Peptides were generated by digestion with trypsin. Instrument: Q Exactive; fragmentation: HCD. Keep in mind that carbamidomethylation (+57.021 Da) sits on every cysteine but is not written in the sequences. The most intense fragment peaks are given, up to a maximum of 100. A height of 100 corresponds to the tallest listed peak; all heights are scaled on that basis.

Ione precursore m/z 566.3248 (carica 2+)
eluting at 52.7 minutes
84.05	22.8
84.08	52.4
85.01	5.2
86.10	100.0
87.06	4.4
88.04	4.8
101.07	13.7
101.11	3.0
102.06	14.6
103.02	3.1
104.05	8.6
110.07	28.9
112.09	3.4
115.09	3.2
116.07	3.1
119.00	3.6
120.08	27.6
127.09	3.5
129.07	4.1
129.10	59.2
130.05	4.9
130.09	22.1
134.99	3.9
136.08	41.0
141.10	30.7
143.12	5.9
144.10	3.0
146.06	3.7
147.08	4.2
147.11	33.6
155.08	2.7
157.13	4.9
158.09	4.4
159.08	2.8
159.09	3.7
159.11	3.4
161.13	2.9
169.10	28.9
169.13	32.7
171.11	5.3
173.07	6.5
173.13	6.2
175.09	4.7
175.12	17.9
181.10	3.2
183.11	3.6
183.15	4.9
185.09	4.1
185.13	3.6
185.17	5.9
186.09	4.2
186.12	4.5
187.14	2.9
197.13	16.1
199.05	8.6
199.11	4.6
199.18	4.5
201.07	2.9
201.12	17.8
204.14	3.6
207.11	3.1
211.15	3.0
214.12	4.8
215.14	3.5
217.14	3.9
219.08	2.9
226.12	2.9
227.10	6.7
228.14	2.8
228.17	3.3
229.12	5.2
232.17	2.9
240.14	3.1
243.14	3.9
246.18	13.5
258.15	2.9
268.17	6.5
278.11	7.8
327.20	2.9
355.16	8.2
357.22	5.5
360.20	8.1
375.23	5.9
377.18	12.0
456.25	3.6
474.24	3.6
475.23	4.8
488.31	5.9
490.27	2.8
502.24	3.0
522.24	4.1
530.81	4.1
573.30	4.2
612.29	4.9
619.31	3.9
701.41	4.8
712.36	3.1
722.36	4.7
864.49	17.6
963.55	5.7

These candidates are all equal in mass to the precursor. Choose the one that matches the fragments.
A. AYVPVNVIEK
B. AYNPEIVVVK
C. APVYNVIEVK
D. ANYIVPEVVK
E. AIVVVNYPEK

It's C: APVYNVIEVK.

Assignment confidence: 0.99
Labelled peaks: 86.10 = imm. L/I; 129.10 = y1-H2O; 84.08 = imm. K-NH3; 136.08 = imm. Y; 147.11 = y1; 141.10 = a2; 169.10 = b2; 84.05 = imm. E-H2O; 130.09 = y1-NH3; 864.49 = y7; 102.06 = imm. E; 246.18 = y2; 377.18 = internal VYN; 268.17 = b3; 375.23 = y3; 488.31 = y4; 963.55 = y8; 357.22 = y3-H2O; 701.41 = y6; 87.06 = imm. N; 573.30 = internal PVYNV; 530.81 = y9(2+); 456.25 = internal NVIE; 474.24 = internal PVYN; 228.17 = y2-H2O; 101.11 = imm. K; 327.20 = internal NVI; 490.27 = internal YNVI